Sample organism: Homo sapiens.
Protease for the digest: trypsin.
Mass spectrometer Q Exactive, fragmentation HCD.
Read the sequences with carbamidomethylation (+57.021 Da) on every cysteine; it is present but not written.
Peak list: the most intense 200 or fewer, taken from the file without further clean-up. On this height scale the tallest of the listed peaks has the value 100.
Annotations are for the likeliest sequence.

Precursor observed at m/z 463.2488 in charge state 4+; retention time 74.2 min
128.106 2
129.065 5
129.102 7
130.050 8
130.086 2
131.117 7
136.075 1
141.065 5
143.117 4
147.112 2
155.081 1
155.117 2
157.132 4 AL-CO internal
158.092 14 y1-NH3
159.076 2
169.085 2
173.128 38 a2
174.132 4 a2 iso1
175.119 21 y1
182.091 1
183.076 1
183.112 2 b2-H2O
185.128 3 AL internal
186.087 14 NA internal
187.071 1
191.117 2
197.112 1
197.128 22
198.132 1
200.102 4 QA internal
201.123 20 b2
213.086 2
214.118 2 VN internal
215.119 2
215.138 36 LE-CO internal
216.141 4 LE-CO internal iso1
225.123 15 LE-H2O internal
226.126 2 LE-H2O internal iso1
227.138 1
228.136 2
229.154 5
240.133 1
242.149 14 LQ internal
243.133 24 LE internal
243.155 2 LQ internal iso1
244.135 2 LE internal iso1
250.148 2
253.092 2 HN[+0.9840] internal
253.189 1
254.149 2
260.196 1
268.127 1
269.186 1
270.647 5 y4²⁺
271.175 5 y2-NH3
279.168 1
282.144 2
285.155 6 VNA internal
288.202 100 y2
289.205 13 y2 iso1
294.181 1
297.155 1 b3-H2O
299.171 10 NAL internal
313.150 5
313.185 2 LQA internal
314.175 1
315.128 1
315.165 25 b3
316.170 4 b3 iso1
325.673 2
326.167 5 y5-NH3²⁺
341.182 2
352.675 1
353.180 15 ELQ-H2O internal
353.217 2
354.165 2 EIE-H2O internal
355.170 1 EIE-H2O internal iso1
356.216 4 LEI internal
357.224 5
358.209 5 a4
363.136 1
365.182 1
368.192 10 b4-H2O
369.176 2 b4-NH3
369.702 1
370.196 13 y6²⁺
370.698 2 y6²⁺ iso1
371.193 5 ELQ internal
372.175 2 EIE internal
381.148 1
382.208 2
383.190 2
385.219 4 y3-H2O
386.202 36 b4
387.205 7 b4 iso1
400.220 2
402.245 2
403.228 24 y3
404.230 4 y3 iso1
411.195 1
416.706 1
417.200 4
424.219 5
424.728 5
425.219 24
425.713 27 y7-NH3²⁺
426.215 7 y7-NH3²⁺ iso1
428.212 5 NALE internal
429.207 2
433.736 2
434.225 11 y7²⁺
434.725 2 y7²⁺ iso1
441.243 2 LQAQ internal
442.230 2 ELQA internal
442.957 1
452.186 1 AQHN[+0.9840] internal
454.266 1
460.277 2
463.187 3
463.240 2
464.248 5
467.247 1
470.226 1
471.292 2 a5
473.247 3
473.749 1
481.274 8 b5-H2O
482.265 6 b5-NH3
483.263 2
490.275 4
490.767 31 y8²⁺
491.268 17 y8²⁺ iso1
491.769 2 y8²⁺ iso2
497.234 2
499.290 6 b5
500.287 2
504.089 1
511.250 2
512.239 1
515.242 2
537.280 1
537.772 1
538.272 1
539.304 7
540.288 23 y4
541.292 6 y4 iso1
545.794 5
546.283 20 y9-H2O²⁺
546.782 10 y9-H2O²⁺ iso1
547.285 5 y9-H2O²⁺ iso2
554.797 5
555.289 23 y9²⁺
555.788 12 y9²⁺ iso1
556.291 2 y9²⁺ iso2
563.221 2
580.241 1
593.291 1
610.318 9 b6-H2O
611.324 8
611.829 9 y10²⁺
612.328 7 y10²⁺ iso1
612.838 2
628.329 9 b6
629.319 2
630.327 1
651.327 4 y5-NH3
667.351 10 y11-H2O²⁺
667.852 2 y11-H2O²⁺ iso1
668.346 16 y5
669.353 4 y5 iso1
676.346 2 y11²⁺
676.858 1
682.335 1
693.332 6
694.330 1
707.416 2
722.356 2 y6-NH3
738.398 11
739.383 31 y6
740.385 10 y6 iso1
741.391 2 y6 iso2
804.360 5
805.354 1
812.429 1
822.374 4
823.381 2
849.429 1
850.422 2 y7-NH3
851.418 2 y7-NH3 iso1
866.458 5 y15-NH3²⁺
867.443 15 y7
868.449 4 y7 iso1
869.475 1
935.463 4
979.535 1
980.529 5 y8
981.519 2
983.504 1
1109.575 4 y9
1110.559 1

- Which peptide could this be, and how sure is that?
  TVNALEIELQAQHN[+0.9840]LR
Estimated probability: 99%
Alternatives: -

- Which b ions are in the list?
  b2, b3, b4, b5 and b6.

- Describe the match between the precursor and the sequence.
  Since the calculated m/z is 463.2496, the error works out to -1.8 ppm.

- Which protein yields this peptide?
  Keratin, type I cuticular Ha1 (KRT31, Q15323), residues 278 to 293 (not unique: other genes encoding it, 3).